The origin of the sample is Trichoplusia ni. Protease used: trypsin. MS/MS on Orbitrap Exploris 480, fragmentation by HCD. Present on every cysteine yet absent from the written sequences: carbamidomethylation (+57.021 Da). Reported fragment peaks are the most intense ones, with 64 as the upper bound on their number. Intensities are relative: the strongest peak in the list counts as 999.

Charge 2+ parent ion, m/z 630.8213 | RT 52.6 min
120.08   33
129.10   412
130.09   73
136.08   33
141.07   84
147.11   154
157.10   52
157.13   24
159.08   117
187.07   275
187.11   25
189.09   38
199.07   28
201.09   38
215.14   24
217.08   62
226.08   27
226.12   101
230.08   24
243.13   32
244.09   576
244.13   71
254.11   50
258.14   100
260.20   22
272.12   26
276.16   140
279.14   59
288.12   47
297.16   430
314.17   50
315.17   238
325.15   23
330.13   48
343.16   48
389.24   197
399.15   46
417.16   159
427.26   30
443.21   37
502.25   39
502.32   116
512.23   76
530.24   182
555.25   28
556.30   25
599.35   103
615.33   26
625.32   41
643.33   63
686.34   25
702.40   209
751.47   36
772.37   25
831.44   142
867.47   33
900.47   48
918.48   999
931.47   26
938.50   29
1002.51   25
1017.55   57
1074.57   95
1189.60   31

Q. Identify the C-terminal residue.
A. The residue is lysine (K).

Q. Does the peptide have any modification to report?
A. No modification to report.

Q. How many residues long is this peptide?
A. Residues: 12.

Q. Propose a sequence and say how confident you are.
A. ADGVSEAEIIEK
Estimated confidence: 99%

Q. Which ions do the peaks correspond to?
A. 129.10 (y1-18), 130.09 (y1-17), 147.11 (y1), 157.10 (GV internal), 159.08 (a2), 187.07 (b2), 187.11 (VS internal), 189.09 (SE-28 internal), 199.07 (SE-18 internal), 201.09 (EA internal), 215.14 (EI-28 internal), 217.08 (SE internal), 226.08 (b3-18), 226.12 (GVS-18 internal), 243.13 (EI internal), 244.09 (b3), 244.13 (GVS internal), 258.14 (y2-18), 272.12 (DGV internal), 276.16 (y2), 288.12 (SEA internal), 314.17 (AEI internal), 315.17 (a4), 325.15 (b4-18), 330.13 (EAE internal), 343.16 (b4), 389.24 (y3), 417.16 (SEAE internal), 427.26 (AEII internal), 443.21 (EAEI internal), 502.32 (y4), 702.40 (y6), 831.44 (y7), 900.47 (y8-18), 918.48 (y8), 1017.55 (y9), 1074.57 (y10), 1189.60 (y11)

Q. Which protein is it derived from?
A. Small ribosomal subunit protein mS23 (LOC113491881, A0A7E5V9B4), residues 104 to 115.

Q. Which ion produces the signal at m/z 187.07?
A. The peak at m/z 187.07 is b2: the first 2 residues (AD), charge 1+.

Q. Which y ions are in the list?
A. y1, y2, y3, y4, y6, y7, y8, y9, y10 and y11.

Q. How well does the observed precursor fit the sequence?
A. The theoretical m/z is 630.8195, which gives an error of +2.8 ppm.